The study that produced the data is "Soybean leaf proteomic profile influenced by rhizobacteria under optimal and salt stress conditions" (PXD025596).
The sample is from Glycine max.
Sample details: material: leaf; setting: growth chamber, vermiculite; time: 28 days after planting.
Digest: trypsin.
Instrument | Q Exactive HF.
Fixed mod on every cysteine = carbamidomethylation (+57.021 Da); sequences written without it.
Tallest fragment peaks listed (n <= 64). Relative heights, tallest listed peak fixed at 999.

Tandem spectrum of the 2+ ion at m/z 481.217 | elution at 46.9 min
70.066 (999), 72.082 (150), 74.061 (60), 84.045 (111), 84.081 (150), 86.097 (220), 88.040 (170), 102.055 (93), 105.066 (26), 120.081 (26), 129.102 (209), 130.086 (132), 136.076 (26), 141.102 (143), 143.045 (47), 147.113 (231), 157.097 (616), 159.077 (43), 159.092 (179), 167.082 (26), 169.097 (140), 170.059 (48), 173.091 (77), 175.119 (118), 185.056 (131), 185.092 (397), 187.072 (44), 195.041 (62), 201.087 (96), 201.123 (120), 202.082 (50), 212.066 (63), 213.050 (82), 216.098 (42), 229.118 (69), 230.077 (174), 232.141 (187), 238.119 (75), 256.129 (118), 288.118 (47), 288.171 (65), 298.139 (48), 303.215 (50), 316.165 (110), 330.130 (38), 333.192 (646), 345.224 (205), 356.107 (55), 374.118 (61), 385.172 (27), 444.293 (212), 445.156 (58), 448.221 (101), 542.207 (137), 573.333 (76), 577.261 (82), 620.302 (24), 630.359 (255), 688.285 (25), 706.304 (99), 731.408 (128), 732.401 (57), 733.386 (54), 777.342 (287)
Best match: SPAEEDWK
Conf.: near certain
Modifications: none
Calculated monoisotopic mass: 960.4189 Da
Precursor neutral mass: 960.419 Da
Stretches of unproven order: S1-P2
Matched peaks:
70.066 999 Imm-P
72.082 150 ?
74.061 60 ?
84.045 111 Imm-E-18
84.081 150 Imm-K-17
86.097 220 ?
88.040 170 Imm-D
102.055 93 Imm-E
105.066 26 ?
120.081 26 ?
129.102 209 y1-18
130.086 132 y1-17
136.076 26 ?
141.102 143 int PA-28
143.045 47 ?
147.113 231 y1
157.097 616 a2
159.077 43 ?
159.092 179 Imm-W
167.082 26 b2-18
169.097 140 int PA
170.059 48 ?
173.091 77 int AE-28
175.119 118 ?
185.056 131 ?
185.092 397 b2
187.072 44 ?
195.041 62 ?
201.087 96 int AE
201.123 120 ?
202.082 50 ?
212.066 63 ?
213.050 82 ?
216.098 42 ?
229.118 69 ?
230.077 174 ?
232.141 187 ?
238.119 75 b3-18
256.129 118 b3
288.118 47 ?
288.171 65 ?
298.139 48 int PAE
303.215 50 ?
316.165 110 y2-17
330.130 38 int AEE
333.192 646 y2
345.224 205 ?
356.107 55 int EED-18
374.118 61 int EED
385.172 27 b4
444.293 212 ?
445.156 58 int AEED
448.221 101 y3
542.207 137 int PAEED
573.333 76 ?
577.261 82 y4
620.302 24 ?
630.359 255 ?
688.285 25 ?
706.304 99 y5
731.408 128 ?
732.401 57 ?
733.386 54 ?
777.342 287 y6
Probably mixed in: DNTGEVLGR (2+), giving y1 175.119, b2 230.077, y2 232.141, y3 345.224, y4 444.293, y5 573.333, y6 630.359, y7 731.408